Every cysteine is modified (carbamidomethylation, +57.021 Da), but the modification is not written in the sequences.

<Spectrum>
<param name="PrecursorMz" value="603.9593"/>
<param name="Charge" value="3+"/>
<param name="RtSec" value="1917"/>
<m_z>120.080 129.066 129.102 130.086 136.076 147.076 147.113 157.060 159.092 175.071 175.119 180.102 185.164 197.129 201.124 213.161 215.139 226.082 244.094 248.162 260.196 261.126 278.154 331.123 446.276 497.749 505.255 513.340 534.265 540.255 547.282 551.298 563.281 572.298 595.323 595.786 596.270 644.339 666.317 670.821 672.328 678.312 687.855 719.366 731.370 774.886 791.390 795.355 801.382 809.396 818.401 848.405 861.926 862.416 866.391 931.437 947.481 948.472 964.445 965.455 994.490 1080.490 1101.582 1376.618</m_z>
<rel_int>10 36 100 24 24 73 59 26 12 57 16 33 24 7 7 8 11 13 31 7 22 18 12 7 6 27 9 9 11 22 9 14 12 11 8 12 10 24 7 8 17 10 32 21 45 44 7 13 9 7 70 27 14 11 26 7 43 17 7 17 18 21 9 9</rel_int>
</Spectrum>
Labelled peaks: {"147.113": "y1", "260.196": "y2", "513.340": "y5", "1101.582": "y10", "551.298": "y10++", "644.339": "y11++", "687.855": "y12++", "731.370": "y13++", "774.886": "y14++", "818.401": "y15++", "175.071": "b2", "129.102": "y1-H2O", "130.086": "y1-NH3", "809.396": "y15-H2O++", "157.060": "b2-H2O", "244.094": "b3-H2O", "331.123": "b4-H2O", "147.076": "a2", "185.164": "VL-CO internal", "213.161": "VL internal", "159.092": "immonium W"}
Call: SSSSSSWEESRSPGVLK
Conf.: 0.99
Lower-ranked matches: none found
Modifications: none; Molecular formula: C75H120N22O30; Theoretical neutral mass: 1808.8541 Da; Mass error: +1.1 ppm; Bonds covered: 9 of 16; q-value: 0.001; Cleavage: one end was not made by the enzyme

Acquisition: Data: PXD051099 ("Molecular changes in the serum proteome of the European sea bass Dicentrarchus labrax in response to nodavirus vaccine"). The specimen is from Dicentrarchus labrax. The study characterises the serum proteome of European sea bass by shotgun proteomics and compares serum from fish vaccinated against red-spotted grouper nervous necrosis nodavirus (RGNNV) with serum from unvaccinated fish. Sample conditions: material: blood serum. Enzyme used for proteolysis: trypsin. Instrument: Orbitrap Exploris 480.